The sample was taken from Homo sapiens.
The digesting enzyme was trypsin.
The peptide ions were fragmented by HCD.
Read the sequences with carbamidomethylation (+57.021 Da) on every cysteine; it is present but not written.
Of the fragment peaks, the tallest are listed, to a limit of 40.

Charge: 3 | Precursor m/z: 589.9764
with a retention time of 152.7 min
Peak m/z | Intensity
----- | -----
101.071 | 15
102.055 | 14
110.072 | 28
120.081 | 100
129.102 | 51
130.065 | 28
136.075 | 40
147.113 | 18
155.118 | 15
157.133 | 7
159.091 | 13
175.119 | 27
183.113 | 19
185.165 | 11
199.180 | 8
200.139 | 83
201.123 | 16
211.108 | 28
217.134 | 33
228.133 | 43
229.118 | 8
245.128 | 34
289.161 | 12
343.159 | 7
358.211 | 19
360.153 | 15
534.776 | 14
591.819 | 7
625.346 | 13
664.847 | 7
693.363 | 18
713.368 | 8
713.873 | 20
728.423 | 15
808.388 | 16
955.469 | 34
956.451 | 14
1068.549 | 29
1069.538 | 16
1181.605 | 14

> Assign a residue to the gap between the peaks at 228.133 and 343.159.
The separation is 115.026, consistent with aspartate (D) at residue mass 115.027.

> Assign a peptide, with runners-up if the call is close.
{"NLDPFLLFDEFKGGR": 0.99}

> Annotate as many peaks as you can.
102.055 (E immonium), 120.081 (F immonium), 175.119 (y1), 200.139 (a2), 201.123 (LD-CO internal), 211.108 (b2-NH3), 217.134 (PF-CO internal), 228.133 (b2), 229.118 (LD internal), 245.128 (PF internal), 289.161 (y3), 343.159 (b3), 358.211 (PFL internal), 360.153 (DPF internal), 534.776 (y9 2+), 664.847 (y11 2+), 693.363 (y6), 713.368 (y12 2+), 808.388 (y7), 955.469 (y8), 1068.549 (y9)

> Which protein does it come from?
Pirin (PIR, O00625), residues 35 to 49.

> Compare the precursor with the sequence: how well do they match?
By calculation the m/z is 589.9737, which means an error of +4.6 ppm.

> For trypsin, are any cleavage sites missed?
n = 1; after K12.